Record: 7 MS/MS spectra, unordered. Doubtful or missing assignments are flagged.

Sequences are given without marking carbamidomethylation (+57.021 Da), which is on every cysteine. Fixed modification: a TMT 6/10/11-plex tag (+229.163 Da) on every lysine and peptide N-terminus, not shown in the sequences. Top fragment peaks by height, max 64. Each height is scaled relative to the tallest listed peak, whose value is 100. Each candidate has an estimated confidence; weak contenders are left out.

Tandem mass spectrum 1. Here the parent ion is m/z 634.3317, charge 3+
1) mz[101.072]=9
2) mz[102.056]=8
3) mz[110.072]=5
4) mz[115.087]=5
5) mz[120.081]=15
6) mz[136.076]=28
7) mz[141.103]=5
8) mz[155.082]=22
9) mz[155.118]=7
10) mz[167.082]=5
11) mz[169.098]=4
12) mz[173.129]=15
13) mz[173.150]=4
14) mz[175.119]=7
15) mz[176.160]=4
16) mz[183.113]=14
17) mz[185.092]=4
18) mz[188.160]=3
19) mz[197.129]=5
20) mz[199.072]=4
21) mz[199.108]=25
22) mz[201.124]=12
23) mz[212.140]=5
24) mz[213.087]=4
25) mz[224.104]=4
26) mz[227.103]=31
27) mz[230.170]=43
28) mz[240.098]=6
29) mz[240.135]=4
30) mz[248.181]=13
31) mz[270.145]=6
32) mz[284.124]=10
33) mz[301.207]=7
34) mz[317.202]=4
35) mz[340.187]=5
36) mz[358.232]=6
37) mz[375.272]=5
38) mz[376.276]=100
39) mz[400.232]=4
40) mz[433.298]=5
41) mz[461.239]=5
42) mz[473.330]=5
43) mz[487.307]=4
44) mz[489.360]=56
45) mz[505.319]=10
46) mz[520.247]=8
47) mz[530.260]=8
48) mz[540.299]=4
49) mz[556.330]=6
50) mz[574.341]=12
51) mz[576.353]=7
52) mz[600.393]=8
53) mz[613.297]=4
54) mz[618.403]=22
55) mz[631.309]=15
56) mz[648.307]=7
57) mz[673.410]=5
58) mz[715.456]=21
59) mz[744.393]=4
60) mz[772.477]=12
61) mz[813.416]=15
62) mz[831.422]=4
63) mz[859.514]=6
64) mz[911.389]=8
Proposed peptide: ACS(+79.97)TLSLSGPELK (0.75); else ACST(+79.97)LSLSGPELK (0.20)
Peak annotations under the best match: y1 at 376.28, y2 at 489.36, y3 at 618.40, y4 at 715.46, y4^2 at 358.23, y5 at 772.48, y6 at 859.51, b1 at 301.21, b2 at 461.24, y3-H2O at 600.39, b3-H3PO4 at 530.26, b4-H3PO4 at 631.31, b5-H3PO4 at 744.39, b6-H3PO4 at 831.42, b6-H2O at 911.39, internal-GPE at 284.12, internal-PEL at 340.19, imm E at 102.06, intact tag at 230.17

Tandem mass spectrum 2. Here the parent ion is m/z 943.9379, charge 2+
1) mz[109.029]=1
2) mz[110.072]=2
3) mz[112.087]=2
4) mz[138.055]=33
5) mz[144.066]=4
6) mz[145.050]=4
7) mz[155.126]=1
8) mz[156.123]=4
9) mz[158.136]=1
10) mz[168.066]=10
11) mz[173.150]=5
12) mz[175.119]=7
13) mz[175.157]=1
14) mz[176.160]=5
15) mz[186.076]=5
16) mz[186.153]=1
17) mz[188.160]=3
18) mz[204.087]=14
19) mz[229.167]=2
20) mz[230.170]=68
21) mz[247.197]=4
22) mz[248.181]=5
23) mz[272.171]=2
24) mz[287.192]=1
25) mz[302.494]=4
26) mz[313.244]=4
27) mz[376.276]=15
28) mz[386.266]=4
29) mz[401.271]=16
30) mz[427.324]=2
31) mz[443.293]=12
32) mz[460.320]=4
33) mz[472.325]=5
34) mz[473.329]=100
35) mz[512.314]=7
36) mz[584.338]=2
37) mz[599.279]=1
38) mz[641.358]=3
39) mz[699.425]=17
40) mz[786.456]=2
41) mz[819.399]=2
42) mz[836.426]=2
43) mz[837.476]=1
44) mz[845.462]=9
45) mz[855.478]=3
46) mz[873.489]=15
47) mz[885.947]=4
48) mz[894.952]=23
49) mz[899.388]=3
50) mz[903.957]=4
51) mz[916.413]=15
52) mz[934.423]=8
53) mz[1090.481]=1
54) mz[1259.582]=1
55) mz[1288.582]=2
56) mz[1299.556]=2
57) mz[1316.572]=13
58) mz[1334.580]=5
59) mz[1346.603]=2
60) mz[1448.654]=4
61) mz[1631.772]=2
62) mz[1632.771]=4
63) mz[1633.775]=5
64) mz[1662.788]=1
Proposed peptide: GRS(+79.97)ECDSSPEPK (0.60); else GRSECDS(+79.97)SPEPK (0.30); else GRSECDSS(+79.97)PEPK (0.05)
Peak annotations under the best match: y1 at 376.28, y2 at 473.33, y4 at 699.43, y5 at 786.46, y6 at 873.49, b1 at 287.19, b2 at 443.29, y6-H2O at 855.48, y9-H2O at 1259.58, y10-H3PO4 at 1346.60, b3-H3PO4 at 512.31, b4-H3PO4 at 641.36, b6-H3PO4 at 916.41, b8-H3PO4 at 1090.48, b10-H3PO4 at 1316.57, parent-H3PO4^2 at 894.95, imm R-NH3 at 112.09, intact tag at 230.17

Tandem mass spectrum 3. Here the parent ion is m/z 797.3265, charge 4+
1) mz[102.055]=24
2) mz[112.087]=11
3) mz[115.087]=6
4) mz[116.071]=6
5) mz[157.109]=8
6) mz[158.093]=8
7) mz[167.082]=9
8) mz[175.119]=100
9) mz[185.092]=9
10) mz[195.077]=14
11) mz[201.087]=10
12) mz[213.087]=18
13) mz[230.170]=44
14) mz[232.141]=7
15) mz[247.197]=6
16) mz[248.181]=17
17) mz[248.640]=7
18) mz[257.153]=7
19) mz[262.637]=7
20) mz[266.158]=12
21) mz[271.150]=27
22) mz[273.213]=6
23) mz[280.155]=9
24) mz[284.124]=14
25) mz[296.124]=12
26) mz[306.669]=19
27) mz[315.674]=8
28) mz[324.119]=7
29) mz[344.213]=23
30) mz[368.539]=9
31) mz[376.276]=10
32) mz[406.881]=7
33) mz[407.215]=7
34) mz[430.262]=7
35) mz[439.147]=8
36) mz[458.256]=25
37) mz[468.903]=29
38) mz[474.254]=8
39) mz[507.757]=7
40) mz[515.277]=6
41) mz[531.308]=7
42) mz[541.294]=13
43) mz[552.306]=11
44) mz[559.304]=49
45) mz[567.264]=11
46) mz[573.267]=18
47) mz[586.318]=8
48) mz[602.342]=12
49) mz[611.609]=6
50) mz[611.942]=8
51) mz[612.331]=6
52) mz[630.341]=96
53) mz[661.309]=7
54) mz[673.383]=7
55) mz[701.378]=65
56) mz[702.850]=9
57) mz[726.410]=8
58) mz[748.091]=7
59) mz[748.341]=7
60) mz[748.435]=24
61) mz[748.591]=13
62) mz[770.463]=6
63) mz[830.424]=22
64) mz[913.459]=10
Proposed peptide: not identified

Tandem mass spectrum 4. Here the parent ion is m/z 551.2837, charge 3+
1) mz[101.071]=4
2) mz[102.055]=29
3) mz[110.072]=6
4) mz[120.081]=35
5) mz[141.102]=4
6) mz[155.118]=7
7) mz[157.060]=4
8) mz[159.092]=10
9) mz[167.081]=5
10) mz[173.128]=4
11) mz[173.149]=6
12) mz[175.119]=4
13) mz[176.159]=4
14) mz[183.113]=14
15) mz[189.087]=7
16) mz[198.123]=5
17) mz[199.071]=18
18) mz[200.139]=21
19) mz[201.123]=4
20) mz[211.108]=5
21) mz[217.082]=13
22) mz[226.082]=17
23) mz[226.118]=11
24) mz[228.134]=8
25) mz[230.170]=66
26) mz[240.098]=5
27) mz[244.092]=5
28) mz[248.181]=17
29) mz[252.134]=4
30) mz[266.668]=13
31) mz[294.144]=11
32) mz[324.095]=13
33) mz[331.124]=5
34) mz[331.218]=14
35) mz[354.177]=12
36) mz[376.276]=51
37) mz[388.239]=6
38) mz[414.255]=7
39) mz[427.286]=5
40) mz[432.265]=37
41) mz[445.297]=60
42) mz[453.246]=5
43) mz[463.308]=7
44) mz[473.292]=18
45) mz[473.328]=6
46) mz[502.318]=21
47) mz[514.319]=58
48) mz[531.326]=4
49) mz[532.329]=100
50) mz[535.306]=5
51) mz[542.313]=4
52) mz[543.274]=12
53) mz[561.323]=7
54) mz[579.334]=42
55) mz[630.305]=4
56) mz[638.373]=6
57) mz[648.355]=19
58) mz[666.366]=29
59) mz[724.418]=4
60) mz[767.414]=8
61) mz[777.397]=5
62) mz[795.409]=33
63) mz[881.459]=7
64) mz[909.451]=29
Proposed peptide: TTFSENLSS(+79.97)K (0.95); else TTFSENLS(+79.97)SK (0.05)
PTMs: phosphorylation on S9 | Calculated mass: 1650.8272 Da | Precursor mass error: +1.3 ppm
Peak annotations under the best match: y1 at 376.28, y2 at 543.27, y3 at 630.31, b1 at 331.22, b2 at 432.27, b3 at 579.33, b4 at 666.37, b5 at 795.41, b6 at 909.45, y2-H3PO4 at 445.30, y3-H3PO4 at 532.33, y3-H3PO4^2 at 266.67, b2-H2O at 414.26, b3-H2O at 561.32, b4-H2O at 648.36, b5-H2O at 777.40, a4 at 638.37, a5 at 767.41, a6 at 881.46, internal-LS-CO at 173.13, internal-LS-H2O at 183.11, internal-SE-CO at 189.09, internal-SE-H2O at 199.07, internal-NL-CO at 200.14, internal-LS at 201.12, internal-SE at 217.08, internal-EN-H2O at 226.08, internal-NL at 228.13, internal-EN at 244.09, internal-SEN at 331.12, imm E at 102.06, imm F at 120.08, intact tag at 230.17

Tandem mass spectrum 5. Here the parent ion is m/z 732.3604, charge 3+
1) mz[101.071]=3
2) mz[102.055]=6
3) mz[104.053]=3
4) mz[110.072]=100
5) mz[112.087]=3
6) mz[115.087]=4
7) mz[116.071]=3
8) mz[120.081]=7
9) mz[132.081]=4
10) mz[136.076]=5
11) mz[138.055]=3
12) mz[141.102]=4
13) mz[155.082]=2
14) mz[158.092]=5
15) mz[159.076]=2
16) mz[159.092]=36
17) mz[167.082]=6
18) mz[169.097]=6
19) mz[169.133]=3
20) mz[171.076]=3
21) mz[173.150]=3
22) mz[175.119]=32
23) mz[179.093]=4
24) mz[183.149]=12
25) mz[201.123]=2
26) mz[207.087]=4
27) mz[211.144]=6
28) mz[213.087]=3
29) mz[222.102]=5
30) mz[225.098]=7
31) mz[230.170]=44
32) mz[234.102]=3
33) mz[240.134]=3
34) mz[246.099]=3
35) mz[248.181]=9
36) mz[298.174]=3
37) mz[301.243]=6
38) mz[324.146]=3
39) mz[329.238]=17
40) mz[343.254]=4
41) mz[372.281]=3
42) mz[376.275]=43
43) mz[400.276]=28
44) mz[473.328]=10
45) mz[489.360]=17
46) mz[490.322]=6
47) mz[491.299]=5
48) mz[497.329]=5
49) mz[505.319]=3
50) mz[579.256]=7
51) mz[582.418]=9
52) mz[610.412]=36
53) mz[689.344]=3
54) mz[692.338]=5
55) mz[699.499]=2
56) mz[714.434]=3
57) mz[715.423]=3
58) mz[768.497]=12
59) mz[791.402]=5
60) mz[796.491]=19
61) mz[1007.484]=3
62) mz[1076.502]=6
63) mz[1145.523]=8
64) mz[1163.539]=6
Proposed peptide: no reliable match

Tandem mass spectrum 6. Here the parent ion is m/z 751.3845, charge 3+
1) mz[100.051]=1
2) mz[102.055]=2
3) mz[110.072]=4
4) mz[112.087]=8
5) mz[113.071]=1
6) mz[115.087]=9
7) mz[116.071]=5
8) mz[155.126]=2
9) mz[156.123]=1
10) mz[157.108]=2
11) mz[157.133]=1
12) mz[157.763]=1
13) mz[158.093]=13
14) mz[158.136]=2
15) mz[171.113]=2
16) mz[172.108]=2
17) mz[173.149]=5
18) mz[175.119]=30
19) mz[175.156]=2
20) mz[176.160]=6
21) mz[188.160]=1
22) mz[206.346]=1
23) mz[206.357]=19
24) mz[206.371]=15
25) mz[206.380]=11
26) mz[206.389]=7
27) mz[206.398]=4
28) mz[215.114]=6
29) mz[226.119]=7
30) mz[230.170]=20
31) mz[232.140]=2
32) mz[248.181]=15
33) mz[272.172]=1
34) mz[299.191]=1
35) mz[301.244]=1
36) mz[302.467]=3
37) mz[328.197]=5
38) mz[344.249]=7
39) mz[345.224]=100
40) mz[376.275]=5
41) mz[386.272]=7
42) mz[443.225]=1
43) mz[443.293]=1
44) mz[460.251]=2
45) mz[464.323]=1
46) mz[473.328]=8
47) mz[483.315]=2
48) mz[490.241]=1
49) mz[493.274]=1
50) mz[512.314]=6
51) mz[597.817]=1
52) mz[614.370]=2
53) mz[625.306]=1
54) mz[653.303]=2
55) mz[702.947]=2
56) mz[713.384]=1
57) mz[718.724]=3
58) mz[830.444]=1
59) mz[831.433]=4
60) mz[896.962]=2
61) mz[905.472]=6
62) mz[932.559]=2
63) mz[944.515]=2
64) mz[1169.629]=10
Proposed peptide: RGS(+79.97)STERPQLGSQVDLGR (0.65); else RGSS(+79.97)TERPQLGSQVDLGR (0.20); else RGSST(+79.97)ERPQLGSQVDLGR (0.10)
Peak annotations under the best match: y1 at 175.12, y2 at 232.14, y3 at 345.22, y4 at 460.25, y8 at 831.43, y9 at 944.52, y11 at 1169.63, b1 at 386.27, b2 at 443.29, y1-H2O at 157.11, y1-NH3 at 158.09, y2-NH3 at 215.11, y3-NH3 at 328.20, y4-NH3 at 443.23, b3-H3PO4 at 512.31, b7-H3PO4^2 at 493.27, b15-H3PO4^2 at 905.47, parent-H3PO4^3 at 718.72, internal-LG at 171.11, internal-PQ at 226.12, imm E at 102.06, imm R-NH3 at 112.09, intact tag at 230.17

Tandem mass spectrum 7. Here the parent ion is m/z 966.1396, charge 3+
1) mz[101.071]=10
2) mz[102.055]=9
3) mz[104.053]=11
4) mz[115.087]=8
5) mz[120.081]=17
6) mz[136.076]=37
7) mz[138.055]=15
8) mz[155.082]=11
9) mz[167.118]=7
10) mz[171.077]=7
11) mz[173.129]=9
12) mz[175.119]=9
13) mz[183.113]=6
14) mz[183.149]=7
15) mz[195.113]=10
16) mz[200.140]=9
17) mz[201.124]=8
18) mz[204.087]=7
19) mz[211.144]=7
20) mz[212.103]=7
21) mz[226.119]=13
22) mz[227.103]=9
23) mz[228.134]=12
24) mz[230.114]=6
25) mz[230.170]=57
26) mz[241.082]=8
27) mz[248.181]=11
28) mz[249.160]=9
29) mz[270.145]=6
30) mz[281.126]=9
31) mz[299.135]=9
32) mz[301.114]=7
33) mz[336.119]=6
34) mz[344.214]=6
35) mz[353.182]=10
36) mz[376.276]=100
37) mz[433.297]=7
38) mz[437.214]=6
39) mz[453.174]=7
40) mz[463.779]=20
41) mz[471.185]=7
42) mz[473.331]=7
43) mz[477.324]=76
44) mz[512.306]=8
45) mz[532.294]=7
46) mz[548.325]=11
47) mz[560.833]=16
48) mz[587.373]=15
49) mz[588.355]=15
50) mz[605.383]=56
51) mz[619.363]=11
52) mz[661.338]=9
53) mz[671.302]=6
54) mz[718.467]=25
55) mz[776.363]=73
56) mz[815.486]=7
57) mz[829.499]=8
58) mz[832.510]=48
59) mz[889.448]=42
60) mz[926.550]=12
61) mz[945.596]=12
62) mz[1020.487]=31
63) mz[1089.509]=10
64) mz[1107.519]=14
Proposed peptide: NSTEDIMSLS(+79.97)TQGDYINLQTK (0.60); else NSTEDIMSLST(+79.97)QGDYINLQTK (0.30); else NSTEDIMSLSTQGDY(+79.97)INLQTK (0.05)
Peak annotations under the best match: y1 at 376.28, y2 at 477.32, y3 at 605.38, y4 at 718.47, y5 at 832.51, y6 at 945.60, b1 at 344.21, b3 at 532.29, b4 at 661.34, b5 at 776.36, b6 at 889.45, b7 at 1020.49, b8 at 1107.52, y3-H2O at 587.37, y3-NH3 at 588.36, y5-NH3 at 815.49, b8-H2O at 1089.51, internal-SL-CO at 173.13, internal-SL-H2O at 183.11, internal-IN-CO at 200.14, internal-SL at 201.12, internal-TQ-H2O at 212.10, internal-IN at 228.13, internal-TQ at 230.11, internal-QGD at 301.11, internal-GDY at 336.12, imm Q at 101.07, imm E at 102.06, imm M at 104.05, imm Y at 136.08, intact tag at 230.17

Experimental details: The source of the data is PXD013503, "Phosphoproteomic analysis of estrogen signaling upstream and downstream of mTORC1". The sample derives from Homo sapiens. The experiment used Q Exactive as its mass spectrometer.